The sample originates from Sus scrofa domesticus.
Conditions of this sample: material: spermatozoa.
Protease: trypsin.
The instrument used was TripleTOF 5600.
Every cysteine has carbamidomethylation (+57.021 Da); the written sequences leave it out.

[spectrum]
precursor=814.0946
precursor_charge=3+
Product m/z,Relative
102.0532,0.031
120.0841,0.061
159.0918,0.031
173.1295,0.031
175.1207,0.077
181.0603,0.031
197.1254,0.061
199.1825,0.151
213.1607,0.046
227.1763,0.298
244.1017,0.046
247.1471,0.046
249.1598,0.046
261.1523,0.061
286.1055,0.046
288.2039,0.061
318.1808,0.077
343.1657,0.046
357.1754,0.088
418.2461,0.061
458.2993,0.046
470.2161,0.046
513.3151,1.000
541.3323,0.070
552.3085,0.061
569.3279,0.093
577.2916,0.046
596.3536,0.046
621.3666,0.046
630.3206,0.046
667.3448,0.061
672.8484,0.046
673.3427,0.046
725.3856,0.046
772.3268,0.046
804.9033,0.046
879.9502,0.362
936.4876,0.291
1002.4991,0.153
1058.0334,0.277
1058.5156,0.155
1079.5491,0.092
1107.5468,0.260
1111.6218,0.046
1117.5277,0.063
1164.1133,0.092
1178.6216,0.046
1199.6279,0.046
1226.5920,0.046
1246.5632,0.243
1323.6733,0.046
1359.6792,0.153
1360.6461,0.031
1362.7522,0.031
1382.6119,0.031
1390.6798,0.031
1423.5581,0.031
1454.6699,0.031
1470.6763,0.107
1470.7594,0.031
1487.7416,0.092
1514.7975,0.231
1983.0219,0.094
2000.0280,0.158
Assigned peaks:
m/z 175.1207: y1 +R
m/z 288.2039: y2 +L
m/z 513.3151: y4 +PQ
m/z 725.3856: y6 +PD
m/z 672.8484: y11++
m/z 1514.7975: y13 +GI
m/z 879.9502: y15++ +ED
m/z 936.4876: y16++ +I
m/z 2000.0280: y17 +Q
m/z 1058.0334: y18++ +D
m/z 1107.5468: y19++ +V
m/z 1164.1133: y20++ +L
m/z 227.1763: b2 +IL
m/z 569.3279: b5 +VDQ
m/z 1111.6218: y9-H2O
m/z 1199.6279: y10-NH3
m/z 1983.0219: y17-NH3
m/z 552.3085: b5-NH3
m/z 1079.5491: b10-NH3
m/z 199.1825: a2
m/z 541.3323: a5
m/z 213.1607: int. LV
m/z 357.1754: int. DQI
Candidate: ILVDQIEDGIQSTFRPDPQLR (90%)
Modifications: none; Chemical formula: C107H174N30O35; Precursor error: -5.7 ppm; Share of listed intensity explained: 62%; Cleavages seen: 12 of 20; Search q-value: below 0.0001; Observed mass: 2439.262 Da